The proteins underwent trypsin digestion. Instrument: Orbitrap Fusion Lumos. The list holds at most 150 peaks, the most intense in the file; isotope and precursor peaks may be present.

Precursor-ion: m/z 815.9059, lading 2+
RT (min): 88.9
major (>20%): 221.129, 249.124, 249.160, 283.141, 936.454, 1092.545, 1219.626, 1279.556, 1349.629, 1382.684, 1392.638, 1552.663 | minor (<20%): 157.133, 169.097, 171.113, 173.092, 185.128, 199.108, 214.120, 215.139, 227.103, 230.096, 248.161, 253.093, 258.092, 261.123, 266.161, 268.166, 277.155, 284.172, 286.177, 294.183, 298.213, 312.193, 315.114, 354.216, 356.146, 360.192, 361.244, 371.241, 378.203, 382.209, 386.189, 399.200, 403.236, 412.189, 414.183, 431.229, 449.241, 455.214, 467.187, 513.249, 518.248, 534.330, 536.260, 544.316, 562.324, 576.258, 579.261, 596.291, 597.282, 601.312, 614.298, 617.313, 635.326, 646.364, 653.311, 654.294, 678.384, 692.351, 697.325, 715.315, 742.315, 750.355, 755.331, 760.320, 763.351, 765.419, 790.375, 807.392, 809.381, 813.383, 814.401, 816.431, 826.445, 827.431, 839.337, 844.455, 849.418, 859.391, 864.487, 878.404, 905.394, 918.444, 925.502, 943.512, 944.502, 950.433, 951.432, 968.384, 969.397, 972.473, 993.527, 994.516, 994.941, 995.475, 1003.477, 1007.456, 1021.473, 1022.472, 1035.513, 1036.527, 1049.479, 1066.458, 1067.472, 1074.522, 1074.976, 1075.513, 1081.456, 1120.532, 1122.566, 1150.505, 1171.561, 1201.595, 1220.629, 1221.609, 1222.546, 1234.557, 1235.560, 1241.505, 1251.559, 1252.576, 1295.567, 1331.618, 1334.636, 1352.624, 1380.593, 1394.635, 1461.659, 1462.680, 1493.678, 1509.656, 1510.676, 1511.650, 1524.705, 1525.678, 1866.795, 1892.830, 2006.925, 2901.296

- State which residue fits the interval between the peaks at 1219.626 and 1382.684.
  The step is 163.058; tyrosine (Y) has residue mass 163.063 and matches it.

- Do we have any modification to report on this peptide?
  None to report.

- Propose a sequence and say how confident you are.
  TFYPEEVSSMVLTK
Confidence in the match: 99%

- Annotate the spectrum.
    1219.626 y11
  221.129 a2
  249.124 b2
  1382.684 y12
  765.419 y7
  1122.566 y10
  864.487 y8
  993.527 y9
  356.146 int. PEE
  431.229 int. SMVL
  455.214 int. PEEV
  678.384 y6
  361.244 y3
  1220.629 y11 M+1
  248.161 y2
  412.189 b3
  601.312 y11-H2O 2+
  807.392 precursor-NH3 2+

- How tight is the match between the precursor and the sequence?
  The m/z should be 815.9053 in theory, so the error is +0.8 ppm.

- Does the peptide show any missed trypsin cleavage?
  No site was missed.